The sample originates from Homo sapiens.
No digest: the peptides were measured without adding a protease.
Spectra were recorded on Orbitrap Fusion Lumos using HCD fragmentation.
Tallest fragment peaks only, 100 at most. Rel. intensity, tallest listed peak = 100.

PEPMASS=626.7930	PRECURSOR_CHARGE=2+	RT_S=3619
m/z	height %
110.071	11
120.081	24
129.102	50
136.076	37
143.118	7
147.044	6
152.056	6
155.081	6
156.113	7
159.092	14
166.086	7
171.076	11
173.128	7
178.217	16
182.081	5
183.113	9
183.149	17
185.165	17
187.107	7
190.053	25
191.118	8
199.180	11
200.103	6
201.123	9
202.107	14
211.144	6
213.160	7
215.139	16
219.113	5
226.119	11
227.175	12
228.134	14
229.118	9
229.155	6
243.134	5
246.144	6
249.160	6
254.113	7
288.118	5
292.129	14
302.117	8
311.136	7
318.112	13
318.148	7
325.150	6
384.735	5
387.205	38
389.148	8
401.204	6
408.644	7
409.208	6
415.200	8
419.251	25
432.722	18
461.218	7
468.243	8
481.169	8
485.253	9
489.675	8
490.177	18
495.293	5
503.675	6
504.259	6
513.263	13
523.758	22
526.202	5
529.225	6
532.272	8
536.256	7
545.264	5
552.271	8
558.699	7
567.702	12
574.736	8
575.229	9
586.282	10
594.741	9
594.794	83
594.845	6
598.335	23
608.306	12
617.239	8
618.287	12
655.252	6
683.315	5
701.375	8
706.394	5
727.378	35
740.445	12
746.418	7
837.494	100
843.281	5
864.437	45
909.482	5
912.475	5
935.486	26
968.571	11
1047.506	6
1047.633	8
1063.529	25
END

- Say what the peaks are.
    110.071 imm(H)
  120.081 imm(F)
  136.076 imm(Y)
  182.081 y1
  190.053 b1
  254.113 b2-CH4SO
  318.112 b2
  325.150 b3-CH4SO
  389.148 b3
  432.722 y6²⁺
  468.243 y7²⁺
  485.253 y3
  523.758 y8-NH3²⁺
  532.272 y8²⁺
  536.256 b8²⁺
  594.794 precursor-CH4SO²⁺
  598.335 y4
  655.252 b5
  727.378 y5
  864.437 y6
  1063.529 y8

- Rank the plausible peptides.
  {"(+42.01)-M(+15.99)QAHELFRY": "high, 99%"}

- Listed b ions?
  b1, b2, b3, b5 and b8.